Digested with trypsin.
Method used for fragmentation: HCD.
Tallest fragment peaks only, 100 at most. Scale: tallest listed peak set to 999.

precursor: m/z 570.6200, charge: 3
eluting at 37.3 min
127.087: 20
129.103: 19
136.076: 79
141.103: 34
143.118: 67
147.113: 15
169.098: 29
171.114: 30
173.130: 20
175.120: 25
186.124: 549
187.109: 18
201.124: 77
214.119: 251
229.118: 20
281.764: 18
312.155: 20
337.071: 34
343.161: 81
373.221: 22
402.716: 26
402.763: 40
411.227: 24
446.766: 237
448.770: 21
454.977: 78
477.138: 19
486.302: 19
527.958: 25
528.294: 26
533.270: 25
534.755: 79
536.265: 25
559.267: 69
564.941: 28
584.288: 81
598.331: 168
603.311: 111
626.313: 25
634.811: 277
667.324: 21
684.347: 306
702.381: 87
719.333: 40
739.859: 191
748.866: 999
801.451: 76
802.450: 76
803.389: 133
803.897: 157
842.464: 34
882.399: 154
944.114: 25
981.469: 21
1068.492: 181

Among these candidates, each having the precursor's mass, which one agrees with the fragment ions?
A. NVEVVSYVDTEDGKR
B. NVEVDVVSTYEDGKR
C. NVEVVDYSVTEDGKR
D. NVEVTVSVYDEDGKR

The peptide is NVEVTVSVYDEDGKR (D). Count the b and y ions that match: 6 for A, 6 for B, 7 for C and 12 for D.

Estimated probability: 0.90
Ion assignments: 136.08 imm Y; 169.10 int. VS-H2O; 173.13 int. VT-CO; 175.12 y1; 186.12 a2; 187.11 int. VS; 201.12 int. VT; 214.12 b2; 229.12 int. VE; 343.16 b3; 534.76 y9^2+; 564.94 precursor-NH3^3+; 584.29 y10^2+; 634.81 y11^2+; 684.35 y12^2+; 719.33 y6; 739.86 y13-H2O^2+; 748.87 y13^2+; 882.40 y7; 981.47 y8; 1068.49 y9